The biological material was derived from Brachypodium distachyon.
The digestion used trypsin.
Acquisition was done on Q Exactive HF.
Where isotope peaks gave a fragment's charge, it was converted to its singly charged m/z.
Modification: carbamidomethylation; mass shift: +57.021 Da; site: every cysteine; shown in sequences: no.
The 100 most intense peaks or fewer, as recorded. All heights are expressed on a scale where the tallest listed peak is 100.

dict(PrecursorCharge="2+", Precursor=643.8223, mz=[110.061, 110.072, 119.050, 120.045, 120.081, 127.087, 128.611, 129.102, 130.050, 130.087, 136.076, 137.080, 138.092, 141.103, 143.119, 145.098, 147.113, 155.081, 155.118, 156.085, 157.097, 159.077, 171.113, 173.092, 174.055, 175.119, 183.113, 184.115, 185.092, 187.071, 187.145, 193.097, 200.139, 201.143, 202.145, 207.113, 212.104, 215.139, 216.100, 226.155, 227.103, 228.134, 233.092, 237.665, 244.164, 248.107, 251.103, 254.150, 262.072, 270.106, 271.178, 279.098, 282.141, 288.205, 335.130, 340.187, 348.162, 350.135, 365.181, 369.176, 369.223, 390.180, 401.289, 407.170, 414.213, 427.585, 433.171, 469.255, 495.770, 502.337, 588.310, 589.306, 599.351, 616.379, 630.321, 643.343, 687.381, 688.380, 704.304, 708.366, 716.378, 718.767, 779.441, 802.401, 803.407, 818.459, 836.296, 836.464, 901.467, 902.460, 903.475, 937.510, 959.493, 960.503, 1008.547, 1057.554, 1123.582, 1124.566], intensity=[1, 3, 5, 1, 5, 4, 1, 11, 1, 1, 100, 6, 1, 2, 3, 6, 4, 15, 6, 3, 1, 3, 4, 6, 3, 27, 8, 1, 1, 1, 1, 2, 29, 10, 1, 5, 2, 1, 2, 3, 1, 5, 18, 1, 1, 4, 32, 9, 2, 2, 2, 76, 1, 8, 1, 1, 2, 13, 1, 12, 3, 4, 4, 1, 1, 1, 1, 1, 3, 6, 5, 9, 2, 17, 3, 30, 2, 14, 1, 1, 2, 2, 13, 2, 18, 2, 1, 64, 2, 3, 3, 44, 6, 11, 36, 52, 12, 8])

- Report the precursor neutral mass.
  1285.630 Da, the result of (m/z minus 1.00728) times 2.

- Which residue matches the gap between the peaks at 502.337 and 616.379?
  The residue matching the gap of 114.042 is asparagine (N), residue mass 114.043.

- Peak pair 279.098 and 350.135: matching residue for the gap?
  The peaks are 71.037 apart, matching alanine (A) with residue mass 71.037.

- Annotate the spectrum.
    175.12 y1 +R
  288.21 y2 +L
  401.29 y3 +I
  502.34 y4 +T
  616.38 y5 +N
  779.44 y6 +Y
  836.46 y7 +G
  937.51 y8 +T
  469.26 y8^2+
  1008.55 y9 +A
  1123.58 y10 +D
  279.10 b2 +YD
  350.14 b3 +A
  271.18 y2-NH3
  599.35 y5-NH3
  818.46 y7-H2O
  495.77 y9-H2O^2+
  433.17 b4-H2O
  251.10 a2
  145.10 internal AT-CO
  155.08 internal AT-H2O
  159.08 internal TG
  173.09 internal AT
  187.07 internal DA
  187.15 internal TI-CO
  215.14 internal TI
  216.10 internal NT
  136.08 imm. Y
  137.08 imm. Y isotope
  156.09 internal AT-H2O isotope

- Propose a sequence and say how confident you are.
  #1 YDATGYNTILR	near certain

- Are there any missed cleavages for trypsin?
  None.

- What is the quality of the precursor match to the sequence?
  The calculated m/z comes out at 643.8224, for an error of -0.2 ppm.